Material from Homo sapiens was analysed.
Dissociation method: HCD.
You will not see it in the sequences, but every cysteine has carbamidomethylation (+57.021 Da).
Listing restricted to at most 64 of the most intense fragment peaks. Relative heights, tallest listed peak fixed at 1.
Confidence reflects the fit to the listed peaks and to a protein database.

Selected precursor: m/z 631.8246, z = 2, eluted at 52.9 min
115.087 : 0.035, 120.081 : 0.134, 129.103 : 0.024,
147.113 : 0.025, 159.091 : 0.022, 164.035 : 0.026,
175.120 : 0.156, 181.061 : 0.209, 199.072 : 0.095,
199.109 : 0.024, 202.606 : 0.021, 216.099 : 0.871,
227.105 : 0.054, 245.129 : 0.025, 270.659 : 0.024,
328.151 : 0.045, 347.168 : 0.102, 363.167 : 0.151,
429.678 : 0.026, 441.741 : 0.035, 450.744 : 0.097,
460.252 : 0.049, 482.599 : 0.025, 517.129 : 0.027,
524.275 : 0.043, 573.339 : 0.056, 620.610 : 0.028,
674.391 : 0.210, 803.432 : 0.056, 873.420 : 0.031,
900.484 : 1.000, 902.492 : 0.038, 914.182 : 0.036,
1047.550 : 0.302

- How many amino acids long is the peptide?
  It contains 11 residues.

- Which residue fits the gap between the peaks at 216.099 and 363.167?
  Delta = 147.068; match: phenylalanine (F) (residue mass 147.068).

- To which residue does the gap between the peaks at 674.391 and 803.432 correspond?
  The step is 129.041; glutamate (E) has residue mass 129.043 and matches it.

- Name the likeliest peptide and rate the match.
  SQFPETLLGDR [firm]

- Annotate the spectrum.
  120.081: imm. F, 175.120: y1, 199.072: b2-NH3, 199.109: internal PE-CO, 216.099: b2, 227.105: internal PE, 245.129: internal FP, 328.151: internal PET, 347.168: y3, 363.167: b3, 441.741: y8-H2O++, 450.744: y8++, 460.252: y4, 524.275: y9++, 573.339: y5, 674.391: y6, 803.432: y7, 900.484: y8, 1047.550: y9

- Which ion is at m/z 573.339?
  Assignment for m/z 573.339: y5, i.e. the last 5 residues (LLGDR), charge 1+.

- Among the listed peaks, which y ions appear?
  y1, y3, y4, y5, y6, y7, y8 and y9.

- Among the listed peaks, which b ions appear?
  b2 and b3.